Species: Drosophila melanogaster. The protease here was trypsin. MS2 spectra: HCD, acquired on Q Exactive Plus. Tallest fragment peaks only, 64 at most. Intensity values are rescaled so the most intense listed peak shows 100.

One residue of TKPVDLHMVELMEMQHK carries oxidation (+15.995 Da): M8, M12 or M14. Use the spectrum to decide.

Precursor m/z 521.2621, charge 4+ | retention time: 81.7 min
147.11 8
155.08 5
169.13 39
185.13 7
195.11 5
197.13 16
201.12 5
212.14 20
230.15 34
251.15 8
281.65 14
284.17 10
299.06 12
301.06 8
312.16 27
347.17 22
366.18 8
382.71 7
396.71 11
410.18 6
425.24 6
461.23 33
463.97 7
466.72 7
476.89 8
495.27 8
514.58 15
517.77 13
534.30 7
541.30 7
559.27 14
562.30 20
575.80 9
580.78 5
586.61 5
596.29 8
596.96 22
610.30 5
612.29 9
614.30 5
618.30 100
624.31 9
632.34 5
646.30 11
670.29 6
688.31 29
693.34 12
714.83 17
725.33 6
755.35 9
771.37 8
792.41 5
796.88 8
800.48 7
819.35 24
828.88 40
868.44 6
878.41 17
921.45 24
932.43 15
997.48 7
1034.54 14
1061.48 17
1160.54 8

Placement on M14 fits y4 at 559.27 and y5 at 688.31; placement on M12 does not. The evidence from y5 at 688.31, y6 at 819.35 and y8 at 1061.48 fits M14 and not M8. The residue carrying it is M14: TKPVDLHMVELMEM[+15.9949]QHK.

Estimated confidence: 99%
Peak annotations: 147.11 (y1); 169.13 (int(PV-CO)); 197.13 (int(PV)); 212.14 (b2-H2O); 230.15 (b2); 251.15 (int(LH)); 284.17 (y2); 312.16 (int(PVD)); 366.18 (int(DLH)); 410.18 (y6^2+); 425.24 (int(PVDL)); 463.97 (y15^4+); 466.72 (y7^2+); 476.89 (y11^3+); 495.27 (y4-CH4SO); 514.58 (y12^3+); 541.30 (b5); 559.27 (y4); 562.30 (int(PVDLH)); 575.80 (b10^2+); 580.78 (y9^2+); 614.30 (y10-CH4SO^2+); 618.30 (y15^3+); 624.31 (y5-CH4SO); 632.34 (b11^2+); 646.30 (y10^2+); 670.29 (y5-H2O); 688.31 (y5); 693.34 (int(PVDLHM)); 714.83 (y11^2+); 755.35 (y6-CH4SO); 771.37 (y12^2+); 796.88 (y13-CH4SO^2+); 819.35 (y6); 828.88 (y13^2+); 868.44 (y7-CH4SO); 878.41 (y14^2+); 932.43 (y7); 997.48 (y8-CH4SO); 1061.48 (y8); 1160.54 (y9)